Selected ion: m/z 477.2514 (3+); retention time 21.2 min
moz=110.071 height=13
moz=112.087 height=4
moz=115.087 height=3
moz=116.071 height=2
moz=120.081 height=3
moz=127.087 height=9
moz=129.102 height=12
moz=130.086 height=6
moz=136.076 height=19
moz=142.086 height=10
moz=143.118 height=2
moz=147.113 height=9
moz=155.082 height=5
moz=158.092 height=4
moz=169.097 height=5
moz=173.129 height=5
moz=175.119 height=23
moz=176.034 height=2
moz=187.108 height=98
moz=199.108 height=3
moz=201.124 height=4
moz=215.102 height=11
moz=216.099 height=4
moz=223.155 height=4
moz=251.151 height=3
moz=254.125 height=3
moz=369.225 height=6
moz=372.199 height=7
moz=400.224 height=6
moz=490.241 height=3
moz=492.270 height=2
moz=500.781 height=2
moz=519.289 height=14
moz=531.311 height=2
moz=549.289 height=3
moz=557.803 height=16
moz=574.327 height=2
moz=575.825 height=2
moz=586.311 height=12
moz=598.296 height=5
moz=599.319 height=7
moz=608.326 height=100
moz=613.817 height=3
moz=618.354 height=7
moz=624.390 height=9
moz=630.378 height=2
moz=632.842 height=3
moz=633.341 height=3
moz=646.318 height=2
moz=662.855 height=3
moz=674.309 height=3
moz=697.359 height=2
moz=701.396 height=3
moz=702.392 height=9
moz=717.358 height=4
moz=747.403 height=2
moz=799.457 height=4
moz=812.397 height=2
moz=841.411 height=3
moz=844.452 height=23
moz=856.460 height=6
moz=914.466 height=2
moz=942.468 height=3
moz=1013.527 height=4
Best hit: DVTNRPEVGSTVR (confidence 0.99)
PTMs: none; Elemental formula: C58H100N20O22; Calculated monoisotopic mass: 1428.7321 Da; Precursor error: +0.2 ppm; Explained intensity: 60%; Backbone bonds with an ion: 8 of 12; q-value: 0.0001; Source protein: Chaperone Ric-8B (RIC8B, Q9NVN3); Precursor neutral mass: 1428.732 Da
What each peak is: 112.087 -> Imm-R-NH3, 158.092 -> y1-NH3, 173.129 -> VT-CO internal, 175.119 -> y1, 187.108 -> a2, 201.124 -> VT internal, 215.102 -> b2, 216.099 -> TN internal, 372.199 -> TNR internal, 492.270 -> y9-NH3²⁺, 500.781 -> y9²⁺, 519.289 -> y5, 549.289 -> y10-NH3²⁺, 557.803 -> y10²⁺, 599.319 -> y11-H2O²⁺, 608.326 -> y11²⁺, 618.354 -> y6, 747.403 -> y7, 812.397 -> b7, 844.452 -> y8

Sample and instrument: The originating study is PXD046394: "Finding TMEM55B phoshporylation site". The sample was obtained from Homo sapiens. Experimental condition: strain: U2OS; material: cells; genotype: TMEM55B wild type-GFP expression (adenovirus); extract: GFP pull-down, gel band, chymotrypsin digest. Acquisition: HCD on Orbitrap Fusion Lumos.